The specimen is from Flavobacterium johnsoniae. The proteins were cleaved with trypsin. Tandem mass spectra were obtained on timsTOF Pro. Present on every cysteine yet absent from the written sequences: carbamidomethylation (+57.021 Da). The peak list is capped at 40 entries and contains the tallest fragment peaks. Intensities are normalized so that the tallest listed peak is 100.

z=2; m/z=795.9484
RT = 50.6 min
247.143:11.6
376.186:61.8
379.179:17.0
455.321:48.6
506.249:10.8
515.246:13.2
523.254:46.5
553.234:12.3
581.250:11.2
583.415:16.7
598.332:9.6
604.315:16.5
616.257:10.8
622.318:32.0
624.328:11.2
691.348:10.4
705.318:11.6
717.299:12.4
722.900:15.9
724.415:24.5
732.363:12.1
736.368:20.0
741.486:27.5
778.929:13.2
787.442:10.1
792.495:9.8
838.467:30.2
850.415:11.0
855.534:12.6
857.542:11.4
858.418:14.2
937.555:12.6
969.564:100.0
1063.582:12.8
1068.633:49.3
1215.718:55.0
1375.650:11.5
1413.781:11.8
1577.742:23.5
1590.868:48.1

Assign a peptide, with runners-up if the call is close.
EFVFVNNGTKPLII
Confidence: 99%
Other possibilities: none found

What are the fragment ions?
int. FV 247.14
b(3) 376.19
y(4) 455.32
b(4) 523.25
y(5) 583.42
b(5)-H2O 604.32
b(5) 622.32
y(13)-NH3^2+ 722.90
b(6) 736.37
y(7) 741.49
p-NH3^2+ 787.44
b(7) 850.42
y(8) 855.53
y(9) 969.56
y(10) 1068.63
y(11) 1215.72

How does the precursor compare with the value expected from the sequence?
The deviation from the calculated m/z of 795.9481 is +0.3 ppm.

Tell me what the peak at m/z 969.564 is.
For m/z 969.564, the assignment is y(9): the last 9 residues (NNGTKPLII), charge 1+.